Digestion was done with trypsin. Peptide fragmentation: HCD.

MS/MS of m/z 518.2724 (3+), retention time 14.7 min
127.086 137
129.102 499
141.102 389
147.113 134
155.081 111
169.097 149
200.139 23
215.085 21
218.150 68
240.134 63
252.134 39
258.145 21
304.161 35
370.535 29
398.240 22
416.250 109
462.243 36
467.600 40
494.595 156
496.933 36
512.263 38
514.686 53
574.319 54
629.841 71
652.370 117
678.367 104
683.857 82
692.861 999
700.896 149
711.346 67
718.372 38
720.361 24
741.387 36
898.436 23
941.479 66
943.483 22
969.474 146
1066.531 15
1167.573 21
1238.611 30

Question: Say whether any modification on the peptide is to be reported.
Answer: Negative.

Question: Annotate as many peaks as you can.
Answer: y(1) +K (147.113); y(2) +A (218.150); y(4) +PT (416.250); y(6) +SA (574.319); y(8) +SG (718.372); y(10) +PQ (943.483); y(14)++ (692.861); y(14)+++ (462.243); y(15)++ +P (741.387); y(15)+++ (494.595); b(2) +AP (169.097); b(11) (1066.531); y(1)-H2O (129.102); y(2)-H2O (200.139); y(4)-H2O (398.240); y(14)-H2O++ (683.857); a(2) (141.102)

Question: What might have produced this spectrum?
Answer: APPSRTPQSGSAPTAK, 0.99